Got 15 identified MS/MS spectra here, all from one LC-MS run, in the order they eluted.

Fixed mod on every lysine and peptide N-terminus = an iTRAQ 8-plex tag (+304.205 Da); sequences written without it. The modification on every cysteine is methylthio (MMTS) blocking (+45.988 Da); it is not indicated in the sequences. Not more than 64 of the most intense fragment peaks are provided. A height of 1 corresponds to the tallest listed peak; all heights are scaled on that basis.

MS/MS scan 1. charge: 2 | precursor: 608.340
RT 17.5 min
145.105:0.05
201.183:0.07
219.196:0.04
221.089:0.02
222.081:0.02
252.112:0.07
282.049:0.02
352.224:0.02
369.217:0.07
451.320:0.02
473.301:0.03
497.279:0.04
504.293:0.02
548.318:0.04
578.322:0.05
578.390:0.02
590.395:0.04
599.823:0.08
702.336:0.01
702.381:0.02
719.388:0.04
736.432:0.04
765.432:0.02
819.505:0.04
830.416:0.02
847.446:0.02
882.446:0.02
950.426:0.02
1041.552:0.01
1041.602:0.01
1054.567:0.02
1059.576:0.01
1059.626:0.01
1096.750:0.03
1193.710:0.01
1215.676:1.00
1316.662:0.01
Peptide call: EREQPPR (strong)
Modifications: only the fixed ones
Cleavages seen: 3 of 6
Identified fragments: [(369.217, "y3"), (497.279, "y4"), (599.823, "parent-NH3++"), (719.388, "b3"), (830.416, "b4-NH3"), (847.446, "b4"), (1041.552, "b6")]

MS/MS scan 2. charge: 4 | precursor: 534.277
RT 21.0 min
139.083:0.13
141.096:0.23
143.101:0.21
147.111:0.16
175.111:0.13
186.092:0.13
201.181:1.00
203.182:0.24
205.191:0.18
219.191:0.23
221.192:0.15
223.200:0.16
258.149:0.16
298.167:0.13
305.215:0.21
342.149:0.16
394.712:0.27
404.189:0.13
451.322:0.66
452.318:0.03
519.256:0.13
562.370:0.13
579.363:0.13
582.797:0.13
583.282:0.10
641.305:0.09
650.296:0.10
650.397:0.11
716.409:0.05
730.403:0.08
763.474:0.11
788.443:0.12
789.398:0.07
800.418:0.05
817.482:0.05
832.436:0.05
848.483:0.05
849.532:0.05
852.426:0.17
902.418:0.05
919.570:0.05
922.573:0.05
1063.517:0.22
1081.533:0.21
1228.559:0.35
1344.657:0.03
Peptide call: REM[Oxidation]DQTM[Oxidation]AANAQK (strong)
Modifications: oxidation on M3 and oxidation on M7
Cleavages seen: 4 of 12
Identified fragments: [(305.215, "whole tag"), (451.322, "y1"), (562.370, "a2"), (641.305, "b8-H2O++"), (852.426, "b4"), (1063.517, "b6-H2O"), (1081.533, "b6"), (1228.559, "b7")]

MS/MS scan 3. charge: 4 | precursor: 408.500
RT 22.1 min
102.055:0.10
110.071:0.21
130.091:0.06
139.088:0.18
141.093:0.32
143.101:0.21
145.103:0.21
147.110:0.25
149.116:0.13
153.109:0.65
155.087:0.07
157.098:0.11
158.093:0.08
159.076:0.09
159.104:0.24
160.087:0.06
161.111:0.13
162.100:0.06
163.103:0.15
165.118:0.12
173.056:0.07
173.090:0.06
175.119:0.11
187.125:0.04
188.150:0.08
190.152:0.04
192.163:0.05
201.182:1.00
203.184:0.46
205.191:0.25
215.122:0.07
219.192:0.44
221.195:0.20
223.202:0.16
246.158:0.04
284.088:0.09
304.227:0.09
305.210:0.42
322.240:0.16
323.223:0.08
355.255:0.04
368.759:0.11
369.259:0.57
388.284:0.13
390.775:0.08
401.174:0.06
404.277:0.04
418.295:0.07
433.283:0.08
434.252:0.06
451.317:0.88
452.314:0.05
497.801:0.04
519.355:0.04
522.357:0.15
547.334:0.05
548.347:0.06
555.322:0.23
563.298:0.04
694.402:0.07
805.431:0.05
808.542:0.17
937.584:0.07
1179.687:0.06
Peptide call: KAEGDAK (very strong)
Modifications: only the fixed ones
Cleavages seen: 6 of 6
Identified fragments: [(102.055, "imm. E"), (305.210, "whole tag"), (369.259, "b1++"), (451.317, "y1"), (497.801, "b4++"), (522.357, "y2"), (555.322, "b5++"), (694.402, "y4"), (805.431, "y5-H2O"), (808.542, "b2"), (937.584, "b3")]

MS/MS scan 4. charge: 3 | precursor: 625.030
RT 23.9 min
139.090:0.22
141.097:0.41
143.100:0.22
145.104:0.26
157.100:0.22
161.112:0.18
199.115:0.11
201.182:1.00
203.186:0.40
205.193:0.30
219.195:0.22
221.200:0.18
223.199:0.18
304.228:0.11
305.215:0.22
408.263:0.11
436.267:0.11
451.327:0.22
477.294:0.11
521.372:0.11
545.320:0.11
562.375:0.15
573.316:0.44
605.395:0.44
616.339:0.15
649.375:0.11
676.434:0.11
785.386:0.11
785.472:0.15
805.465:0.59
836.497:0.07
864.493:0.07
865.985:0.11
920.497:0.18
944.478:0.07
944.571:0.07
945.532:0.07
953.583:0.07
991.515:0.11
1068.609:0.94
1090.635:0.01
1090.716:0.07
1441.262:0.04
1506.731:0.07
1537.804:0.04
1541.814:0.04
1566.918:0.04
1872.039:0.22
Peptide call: KTDDPEQK (strong)
Modifications: only the fixed ones
Cleavages seen: 2 of 7
Identified fragments: [(477.294, "b3++"), (805.465, "y4"), (920.497, "y5"), (953.583, "b3"), (1068.609, "b4")]

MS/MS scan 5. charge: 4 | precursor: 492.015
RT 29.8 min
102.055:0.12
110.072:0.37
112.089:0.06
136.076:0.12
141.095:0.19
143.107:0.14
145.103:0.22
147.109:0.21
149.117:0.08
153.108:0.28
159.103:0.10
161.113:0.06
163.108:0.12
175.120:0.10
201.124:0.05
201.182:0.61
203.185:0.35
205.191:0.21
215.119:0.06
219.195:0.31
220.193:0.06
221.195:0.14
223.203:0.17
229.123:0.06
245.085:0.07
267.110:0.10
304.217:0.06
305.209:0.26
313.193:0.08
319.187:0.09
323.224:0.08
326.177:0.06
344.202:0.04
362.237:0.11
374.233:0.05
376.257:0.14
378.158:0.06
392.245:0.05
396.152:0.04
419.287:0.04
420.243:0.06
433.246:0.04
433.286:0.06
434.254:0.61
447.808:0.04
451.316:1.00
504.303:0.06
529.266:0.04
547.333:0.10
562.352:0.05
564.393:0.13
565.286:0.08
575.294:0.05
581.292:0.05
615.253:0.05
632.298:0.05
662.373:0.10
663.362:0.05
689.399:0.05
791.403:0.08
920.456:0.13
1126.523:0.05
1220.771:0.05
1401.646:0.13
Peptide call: ELDEEHSQELK (very strong)
Modifications: only the fixed ones
Cleavages seen: 8 of 10
Identified fragments: [(102.055, "imm. E"), (110.072, "imm. H"), (305.209, "whole tag"), (396.152, "EEH internal"), (434.254, "b1"), (451.316, "y1"), (529.266, "b6++"), (547.333, "b2"), (564.393, "y2"), (662.373, "b3"), (791.403, "b4"), (920.456, "b5"), (1126.523, "b7-H2O"), (1401.646, "b9")]

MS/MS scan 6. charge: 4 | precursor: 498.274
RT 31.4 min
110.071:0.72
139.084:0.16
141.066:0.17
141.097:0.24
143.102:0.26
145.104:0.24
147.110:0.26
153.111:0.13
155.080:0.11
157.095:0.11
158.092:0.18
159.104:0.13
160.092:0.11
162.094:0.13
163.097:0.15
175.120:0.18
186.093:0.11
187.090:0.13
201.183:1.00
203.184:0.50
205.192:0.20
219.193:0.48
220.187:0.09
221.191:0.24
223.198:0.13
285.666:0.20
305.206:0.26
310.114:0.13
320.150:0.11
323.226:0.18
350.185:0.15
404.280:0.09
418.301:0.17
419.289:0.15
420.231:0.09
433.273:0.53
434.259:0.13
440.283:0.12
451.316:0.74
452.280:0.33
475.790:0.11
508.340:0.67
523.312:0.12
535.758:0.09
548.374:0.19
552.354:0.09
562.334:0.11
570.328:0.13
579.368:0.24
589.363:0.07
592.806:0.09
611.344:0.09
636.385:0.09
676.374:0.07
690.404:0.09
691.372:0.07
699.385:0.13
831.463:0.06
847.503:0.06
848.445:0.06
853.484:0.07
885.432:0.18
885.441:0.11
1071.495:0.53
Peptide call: QHEADADLINAGK (very strong)
Modifications: only the fixed ones
Cleavages seen: 9 of 12
Identified fragments: [(110.071, "imm. H"), (285.666, "b2++"), (350.185, "b3++"), (433.273, "b1"), (451.316, "y1"), (508.340, "y2"), (570.328, "b2"), (579.368, "y3"), (592.806, "b8++"), (699.385, "b3"), (885.441, "b5"), (1071.495, "b7")]

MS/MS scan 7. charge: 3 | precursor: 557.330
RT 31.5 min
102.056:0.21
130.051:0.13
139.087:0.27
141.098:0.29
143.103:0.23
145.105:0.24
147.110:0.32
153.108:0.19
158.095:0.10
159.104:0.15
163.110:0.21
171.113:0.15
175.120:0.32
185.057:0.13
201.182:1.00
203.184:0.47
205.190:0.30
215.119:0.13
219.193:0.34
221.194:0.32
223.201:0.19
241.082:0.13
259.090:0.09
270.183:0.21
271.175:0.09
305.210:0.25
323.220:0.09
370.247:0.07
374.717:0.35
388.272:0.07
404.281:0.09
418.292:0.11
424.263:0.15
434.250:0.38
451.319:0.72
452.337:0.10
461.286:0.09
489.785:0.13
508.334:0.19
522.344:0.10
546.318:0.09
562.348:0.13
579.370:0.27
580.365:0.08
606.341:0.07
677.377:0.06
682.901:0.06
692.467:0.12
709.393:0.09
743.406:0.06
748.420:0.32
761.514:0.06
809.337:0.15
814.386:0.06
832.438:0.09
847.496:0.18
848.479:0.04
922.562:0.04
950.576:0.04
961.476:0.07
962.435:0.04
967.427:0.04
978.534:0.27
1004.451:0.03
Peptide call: RATDVMIAGK (very strong)
Modifications: only the fixed ones
Cleavages seen: 6 of 9
Identified fragments: [(305.210, "whole tag"), (374.717, "b4++"), (451.319, "y1"), (508.334, "y2"), (546.318, "b7++"), (562.348, "y3-NH3"), (579.370, "y3"), (692.467, "y4"), (748.420, "b4"), (847.496, "b5"), (922.562, "y6"), (978.534, "b6")]

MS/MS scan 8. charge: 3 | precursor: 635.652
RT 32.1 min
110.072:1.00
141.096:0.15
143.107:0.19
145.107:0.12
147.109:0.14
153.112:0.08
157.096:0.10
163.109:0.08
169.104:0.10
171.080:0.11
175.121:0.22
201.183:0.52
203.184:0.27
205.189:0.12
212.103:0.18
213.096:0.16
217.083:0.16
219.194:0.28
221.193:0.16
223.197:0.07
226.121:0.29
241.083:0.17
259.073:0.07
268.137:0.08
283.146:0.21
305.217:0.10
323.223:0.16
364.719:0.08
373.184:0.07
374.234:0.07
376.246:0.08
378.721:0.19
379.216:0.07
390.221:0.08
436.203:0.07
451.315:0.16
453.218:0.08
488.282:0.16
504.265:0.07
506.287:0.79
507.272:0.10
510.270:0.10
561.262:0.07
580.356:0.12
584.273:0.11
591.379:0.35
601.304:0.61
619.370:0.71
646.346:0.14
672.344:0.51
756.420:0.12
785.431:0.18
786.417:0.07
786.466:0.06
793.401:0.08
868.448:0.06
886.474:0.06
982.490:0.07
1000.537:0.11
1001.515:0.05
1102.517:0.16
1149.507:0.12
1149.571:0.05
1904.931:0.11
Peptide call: SNIHCNTIAPNAGSR (very strong)
Modifications: only the fixed ones
Cleavages seen: 9 of 14
Identified fragments: [(110.072, "imm. H"), (175.121, "y1"), (212.103, "PN internal"), (373.184, "y4-NH3"), (378.721, "b4++"), (453.218, "b5++"), (488.282, "b2-H2O"), (506.287, "b2"), (584.273, "y6-NH3"), (591.379, "a3"), (601.304, "y6"), (619.370, "b3"), (672.344, "y7"), (756.420, "b4"), (785.431, "y8"), (868.448, "y9-H2O"), (886.474, "y9"), (982.490, "y10-H2O"), (1102.517, "b7-H2O"), (1149.507, "y11"), (1904.931, "parent")]

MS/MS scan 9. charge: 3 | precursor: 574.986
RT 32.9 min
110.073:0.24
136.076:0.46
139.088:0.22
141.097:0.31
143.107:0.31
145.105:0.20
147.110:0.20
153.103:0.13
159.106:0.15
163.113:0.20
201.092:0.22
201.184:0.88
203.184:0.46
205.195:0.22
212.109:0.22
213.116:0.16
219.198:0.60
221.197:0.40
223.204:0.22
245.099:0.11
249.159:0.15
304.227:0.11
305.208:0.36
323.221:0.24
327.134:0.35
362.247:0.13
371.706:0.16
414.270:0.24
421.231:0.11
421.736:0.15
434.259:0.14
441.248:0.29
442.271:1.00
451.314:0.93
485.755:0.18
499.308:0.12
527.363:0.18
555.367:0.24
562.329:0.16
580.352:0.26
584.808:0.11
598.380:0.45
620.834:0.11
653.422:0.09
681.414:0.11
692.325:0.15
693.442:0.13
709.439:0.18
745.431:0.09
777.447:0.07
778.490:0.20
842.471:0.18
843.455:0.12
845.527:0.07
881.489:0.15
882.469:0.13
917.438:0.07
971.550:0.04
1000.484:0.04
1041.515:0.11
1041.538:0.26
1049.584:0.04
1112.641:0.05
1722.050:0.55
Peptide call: HLPNDPM[Oxidation]FK (very strong)
Modifications: oxidation on M7
Cleavages seen: 6 of 8
Identified fragments: [(110.073, "imm. H"), (414.270, "a1"), (421.736, "y4++"), (441.248, "b5++"), (442.271, "b1"), (451.314, "y1"), (527.363, "a2"), (584.808, "y7++"), (598.380, "y2"), (745.431, "y3"), (842.471, "y4"), (881.489, "b5")]

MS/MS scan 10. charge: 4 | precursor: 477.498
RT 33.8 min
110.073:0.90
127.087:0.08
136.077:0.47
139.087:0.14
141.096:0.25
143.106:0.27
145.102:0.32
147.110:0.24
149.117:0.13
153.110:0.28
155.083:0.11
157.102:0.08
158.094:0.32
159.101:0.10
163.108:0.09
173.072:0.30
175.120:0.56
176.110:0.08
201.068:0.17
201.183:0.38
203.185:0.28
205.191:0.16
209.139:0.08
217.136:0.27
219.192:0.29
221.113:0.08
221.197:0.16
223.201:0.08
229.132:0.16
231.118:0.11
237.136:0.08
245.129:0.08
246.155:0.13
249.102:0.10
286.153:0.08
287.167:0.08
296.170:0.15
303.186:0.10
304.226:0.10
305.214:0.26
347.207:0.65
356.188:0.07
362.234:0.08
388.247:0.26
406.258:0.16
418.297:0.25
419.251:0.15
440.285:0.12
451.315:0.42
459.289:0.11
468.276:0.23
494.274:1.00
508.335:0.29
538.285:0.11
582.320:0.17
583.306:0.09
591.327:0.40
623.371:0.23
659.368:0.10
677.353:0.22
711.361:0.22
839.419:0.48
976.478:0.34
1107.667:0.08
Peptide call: YNEQHVPGSPFTAR (very strong)
Modifications: only the fixed ones
Cleavages seen: 11 of 13
Identified fragments: [(110.073, "imm. H"), (127.087, "PG-CO internal"), (136.077, "imm. Y"), (155.083, "PG internal"), (158.094, "y1-NH3"), (175.120, "y1"), (209.139, "HV-CO internal"), (217.136, "PF-CO internal"), (229.132, "y2-NH3"), (237.136, "HV internal"), (245.129, "PF internal"), (246.155, "y2"), (296.170, "y5++"), (305.214, "whole tag"), (347.207, "y3"), (440.285, "a1"), (468.276, "b1"), (494.274, "y4"), (538.285, "b6++"), (582.320, "b2"), (591.327, "y5"), (711.361, "b3"), (839.419, "b4"), (976.478, "b5")]

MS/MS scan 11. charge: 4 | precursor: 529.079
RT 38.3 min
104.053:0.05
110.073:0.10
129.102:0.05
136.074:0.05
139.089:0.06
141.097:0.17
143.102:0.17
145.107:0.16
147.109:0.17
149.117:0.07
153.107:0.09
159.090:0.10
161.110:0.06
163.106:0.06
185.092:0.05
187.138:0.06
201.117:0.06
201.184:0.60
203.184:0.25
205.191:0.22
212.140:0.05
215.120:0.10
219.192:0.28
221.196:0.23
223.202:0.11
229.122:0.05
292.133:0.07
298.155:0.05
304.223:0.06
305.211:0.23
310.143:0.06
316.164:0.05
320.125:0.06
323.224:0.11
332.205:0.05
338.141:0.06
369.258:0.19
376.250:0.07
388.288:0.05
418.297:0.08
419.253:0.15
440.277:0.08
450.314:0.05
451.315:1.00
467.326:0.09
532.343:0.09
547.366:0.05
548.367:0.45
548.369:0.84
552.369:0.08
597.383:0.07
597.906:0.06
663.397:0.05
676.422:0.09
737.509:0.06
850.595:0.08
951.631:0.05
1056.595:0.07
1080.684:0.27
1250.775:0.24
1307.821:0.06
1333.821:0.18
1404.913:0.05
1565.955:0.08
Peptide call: KLTELGTVDPK (very strong)
Modifications: only the fixed ones
Cleavages seen: 10 of 10
Identified fragments: [(305.211, "whole tag"), (332.205, "y3++"), (369.258, "b1++"), (451.315, "y1"), (467.326, "b3-H2O++"), (548.369, "y2"), (597.383, "b5++"), (663.397, "y3"), (676.422, "b7++"), (737.509, "b1"), (850.595, "b2"), (951.631, "b3"), (1080.684, "b4"), (1250.775, "b6"), (1333.821, "b7-H2O")]

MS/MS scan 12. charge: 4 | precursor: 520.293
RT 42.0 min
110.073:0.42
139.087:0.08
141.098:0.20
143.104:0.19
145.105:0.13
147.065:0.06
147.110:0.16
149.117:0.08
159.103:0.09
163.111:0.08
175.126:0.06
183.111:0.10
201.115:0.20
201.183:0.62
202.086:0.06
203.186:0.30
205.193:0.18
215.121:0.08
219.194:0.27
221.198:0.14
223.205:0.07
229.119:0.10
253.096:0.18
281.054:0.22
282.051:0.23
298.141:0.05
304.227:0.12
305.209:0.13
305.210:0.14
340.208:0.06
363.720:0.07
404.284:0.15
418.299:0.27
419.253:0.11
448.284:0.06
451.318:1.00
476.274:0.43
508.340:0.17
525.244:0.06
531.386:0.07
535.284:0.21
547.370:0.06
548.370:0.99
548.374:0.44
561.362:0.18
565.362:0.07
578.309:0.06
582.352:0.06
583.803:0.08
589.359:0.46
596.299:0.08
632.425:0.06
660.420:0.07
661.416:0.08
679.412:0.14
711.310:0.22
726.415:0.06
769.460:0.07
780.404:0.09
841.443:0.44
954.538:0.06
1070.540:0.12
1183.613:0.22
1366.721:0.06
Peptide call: NGIHDLDNISFPK (very strong)
Modifications: only the fixed ones
Cleavages seen: 10 of 12
Identified fragments: [(110.073, "imm. H"), (229.119, "DL internal"), (305.210, "whole tag"), (363.720, "b4++"), (419.253, "b1"), (448.284, "y5++"), (451.318, "y1"), (476.274, "b2"), (535.284, "b7++"), (548.370, "y2"), (561.362, "a3"), (589.359, "b3"), (726.415, "b4"), (841.443, "b5"), (954.538, "b6"), (1183.613, "b8")]

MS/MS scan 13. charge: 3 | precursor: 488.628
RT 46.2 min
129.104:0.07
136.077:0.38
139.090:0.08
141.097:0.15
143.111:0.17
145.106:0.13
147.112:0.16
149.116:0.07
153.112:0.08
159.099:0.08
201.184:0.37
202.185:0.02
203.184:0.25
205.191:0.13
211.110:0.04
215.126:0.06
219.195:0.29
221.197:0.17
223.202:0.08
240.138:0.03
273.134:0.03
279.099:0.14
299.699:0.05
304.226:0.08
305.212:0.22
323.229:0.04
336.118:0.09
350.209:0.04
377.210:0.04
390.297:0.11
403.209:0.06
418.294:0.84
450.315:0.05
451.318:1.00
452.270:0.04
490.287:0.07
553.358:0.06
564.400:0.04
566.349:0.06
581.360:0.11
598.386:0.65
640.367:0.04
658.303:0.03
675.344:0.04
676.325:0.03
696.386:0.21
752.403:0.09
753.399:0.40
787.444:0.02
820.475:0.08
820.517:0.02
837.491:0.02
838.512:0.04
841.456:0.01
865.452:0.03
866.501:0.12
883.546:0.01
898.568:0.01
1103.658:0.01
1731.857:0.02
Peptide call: LYDGLFK (very strong)
Modifications: only the fixed ones
Cleavages seen: 6 of 6
Identified fragments: [(136.077, "imm. Y"), (279.099, "YD internal"), (299.699, "y2++"), (305.212, "whole tag"), (336.118, "YDG internal"), (390.297, "a1"), (418.294, "b1"), (451.318, "y1"), (553.358, "a2"), (581.360, "b2"), (598.386, "y2"), (696.386, "b3"), (753.399, "b4"), (866.501, "b5")]

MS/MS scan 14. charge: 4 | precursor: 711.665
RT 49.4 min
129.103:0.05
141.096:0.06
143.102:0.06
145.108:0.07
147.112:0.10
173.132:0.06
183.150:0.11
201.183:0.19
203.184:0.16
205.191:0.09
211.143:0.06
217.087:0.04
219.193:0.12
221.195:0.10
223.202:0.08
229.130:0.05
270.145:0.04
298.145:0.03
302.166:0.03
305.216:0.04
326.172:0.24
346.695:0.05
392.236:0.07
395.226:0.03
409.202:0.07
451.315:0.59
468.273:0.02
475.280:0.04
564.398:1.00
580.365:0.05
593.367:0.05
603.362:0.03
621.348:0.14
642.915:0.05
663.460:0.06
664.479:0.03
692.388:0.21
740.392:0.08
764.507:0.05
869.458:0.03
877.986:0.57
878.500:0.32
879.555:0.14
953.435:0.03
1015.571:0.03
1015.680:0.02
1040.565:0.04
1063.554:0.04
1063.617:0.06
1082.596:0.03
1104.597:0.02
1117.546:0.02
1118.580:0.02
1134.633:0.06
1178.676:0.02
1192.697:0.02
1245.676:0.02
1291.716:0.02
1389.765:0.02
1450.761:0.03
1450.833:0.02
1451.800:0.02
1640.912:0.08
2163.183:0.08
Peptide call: STQAPLIIRPDSGNPLDTVLK (strong)
Modifications: only the fixed ones
Cleavages seen: 10 of 20
Identified fragments: [(211.143, "PL internal"), (392.236, "b1"), (451.315, "y1"), (475.280, "b2-H2O"), (564.398, "y2"), (593.367, "y8-H2O++"), (621.348, "b3"), (663.460, "y3"), (692.388, "b4"), (764.507, "y4"), (869.458, "b14-NH3++"), (877.986, "b14++"), (879.555, "y5"), (1040.565, "b17++"), (1082.596, "b18-NH3++"), (1640.912, "b13"), (2163.183, "b18-H2O")]

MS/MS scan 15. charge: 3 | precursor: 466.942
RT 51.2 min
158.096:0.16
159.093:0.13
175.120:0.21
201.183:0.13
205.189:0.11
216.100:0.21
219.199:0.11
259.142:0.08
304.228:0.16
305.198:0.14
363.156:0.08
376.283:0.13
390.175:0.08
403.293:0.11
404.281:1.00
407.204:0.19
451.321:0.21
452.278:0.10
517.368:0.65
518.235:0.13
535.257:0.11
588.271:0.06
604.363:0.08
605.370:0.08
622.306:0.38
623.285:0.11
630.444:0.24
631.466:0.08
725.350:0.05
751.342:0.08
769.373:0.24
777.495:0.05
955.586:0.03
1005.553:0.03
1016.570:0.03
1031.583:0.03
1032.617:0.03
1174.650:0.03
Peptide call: VLIFSQMTR (very strong)
Modifications: only the fixed ones
Cleavages seen: 7 of 8
Identified fragments: [(158.096, "y1-NH3"), (175.120, "y1"), (216.100, "SQ internal"), (259.142, "y2-NH3"), (376.283, "a1"), (390.175, "y3-NH3"), (404.281, "b1"), (407.204, "y3"), (517.368, "b2"), (518.235, "y4-NH3"), (535.257, "y4"), (622.306, "y5"), (630.444, "b3"), (751.342, "y6-H2O"), (769.373, "y6")]

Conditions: The origin of the sample is Homo sapiens. Sample conditions: strain: Calu-3; material: cells. Proteolysis: trypsin. The spectra were recorded on TripleTOF 5600.